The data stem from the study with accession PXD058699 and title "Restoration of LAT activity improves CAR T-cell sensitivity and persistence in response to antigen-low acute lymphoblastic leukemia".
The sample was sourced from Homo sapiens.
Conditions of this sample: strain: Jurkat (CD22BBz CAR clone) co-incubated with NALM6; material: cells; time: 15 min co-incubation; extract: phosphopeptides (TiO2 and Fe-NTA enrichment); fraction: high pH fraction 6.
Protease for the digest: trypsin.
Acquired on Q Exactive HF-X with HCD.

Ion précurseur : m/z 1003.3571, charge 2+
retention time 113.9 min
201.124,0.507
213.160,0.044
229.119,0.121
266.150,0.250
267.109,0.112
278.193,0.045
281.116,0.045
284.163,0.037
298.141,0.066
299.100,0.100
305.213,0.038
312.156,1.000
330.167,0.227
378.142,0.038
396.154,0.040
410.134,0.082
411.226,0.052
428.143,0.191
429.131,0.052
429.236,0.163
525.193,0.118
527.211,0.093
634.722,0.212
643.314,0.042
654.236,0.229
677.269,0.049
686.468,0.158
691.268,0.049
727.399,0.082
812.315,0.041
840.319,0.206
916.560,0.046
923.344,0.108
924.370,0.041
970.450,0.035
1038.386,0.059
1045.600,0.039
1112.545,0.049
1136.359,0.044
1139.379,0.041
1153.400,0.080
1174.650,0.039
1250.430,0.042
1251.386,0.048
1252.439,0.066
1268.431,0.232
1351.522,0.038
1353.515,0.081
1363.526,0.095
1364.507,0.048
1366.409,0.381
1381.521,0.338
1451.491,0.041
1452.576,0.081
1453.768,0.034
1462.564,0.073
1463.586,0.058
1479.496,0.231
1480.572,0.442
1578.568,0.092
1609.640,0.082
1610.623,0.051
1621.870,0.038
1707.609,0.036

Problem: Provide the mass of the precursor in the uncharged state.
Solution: Take the m/z, subtract 1.00728, multiply what remains by 2, and you get 2004.700 Da.

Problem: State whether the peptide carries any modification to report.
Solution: Yes, namely phosphorylation on T7 and phosphorylation on S14.

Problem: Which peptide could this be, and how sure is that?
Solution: HEEEEWT[Phospho]DDDLVES[Phospho]L, 0.99

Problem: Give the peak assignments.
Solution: 201.12 [y2-H3PO4], 213.16 [int. LV], 229.12 [int. DL], 267.11 [b2], 299.10 [y2], 330.17 [y3-H3PO4], 378.14 [b3-H2O], 396.15 [b3], 410.13 [y3-H2O], 428.14 [y3], 429.24 [y4-H3PO4], 525.19 [b4], 527.21 [y4], 634.72 [b10-H3PO4^2], 654.24 [b5], 691.27 [b11-H3PO4^2], 840.32 [b6], 1038.39 [b8-H3PO4], 1136.36 [b8], 1153.40 [b9-H3PO4], 1251.39 [b9], 1268.43 [b10-H3PO4], 1366.41 [b10], 1381.52 [b11-H3PO4], 1479.50 [b11], 1578.57 [b12], 1609.64 [b13-H3PO4], 1707.61 [b13]

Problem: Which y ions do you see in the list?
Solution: y2, y3 and y4.

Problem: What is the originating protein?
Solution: Cyclin-H (CCNH, P51946), residues 309 to 323.

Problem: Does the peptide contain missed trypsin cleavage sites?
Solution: It has none.

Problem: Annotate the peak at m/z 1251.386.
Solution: The signal at m/z 1251.386 is annotated b9: the first 9 residues (HEEEEWTDD), charge 1+.